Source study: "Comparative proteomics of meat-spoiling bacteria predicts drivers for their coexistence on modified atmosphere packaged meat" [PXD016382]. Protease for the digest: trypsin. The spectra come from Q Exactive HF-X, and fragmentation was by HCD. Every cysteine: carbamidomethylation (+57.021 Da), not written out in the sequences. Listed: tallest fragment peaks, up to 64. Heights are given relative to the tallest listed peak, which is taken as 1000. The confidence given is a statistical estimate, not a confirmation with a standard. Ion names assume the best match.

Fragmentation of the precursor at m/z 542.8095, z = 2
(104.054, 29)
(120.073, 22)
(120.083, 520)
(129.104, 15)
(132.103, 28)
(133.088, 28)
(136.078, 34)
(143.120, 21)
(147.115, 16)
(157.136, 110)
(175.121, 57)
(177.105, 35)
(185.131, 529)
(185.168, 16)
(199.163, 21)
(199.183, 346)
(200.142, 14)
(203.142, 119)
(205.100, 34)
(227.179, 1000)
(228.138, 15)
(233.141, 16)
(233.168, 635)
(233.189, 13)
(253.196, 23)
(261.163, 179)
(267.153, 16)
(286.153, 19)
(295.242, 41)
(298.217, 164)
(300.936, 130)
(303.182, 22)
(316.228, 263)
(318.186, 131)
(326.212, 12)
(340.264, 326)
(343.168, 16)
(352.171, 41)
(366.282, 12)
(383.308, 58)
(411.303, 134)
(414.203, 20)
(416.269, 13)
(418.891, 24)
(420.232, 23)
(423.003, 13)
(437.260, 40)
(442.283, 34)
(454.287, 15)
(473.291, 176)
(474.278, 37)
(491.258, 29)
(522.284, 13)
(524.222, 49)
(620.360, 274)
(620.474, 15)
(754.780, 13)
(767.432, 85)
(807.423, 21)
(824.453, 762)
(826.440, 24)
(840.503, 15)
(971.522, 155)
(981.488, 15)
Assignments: F immonium 120.083 | y1 175.121 | internal FG-CO 177.105 | internal FG 205.100 | a2 233.168 | b2 261.163 | y2-NH3 286.153 | y2 303.182 | b3 318.186 | internal FGF 352.171 | y3 416.269 | y4 473.291 | y5 620.360 | y6 767.432 | y7-NH3 807.423 | y7 824.453 | y8 971.522
Match: LFGFFGLQR, probability 99%
Modified residues: none
Elemental formula: C54H77N13O11
Monoisotopic mass: 1083.5866 Da
Error: +16.5 ppm
Backbone bonds with an ion: 8 of 8
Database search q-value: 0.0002
Species: Carnobacterium divergens
Order not shown by the fragments: none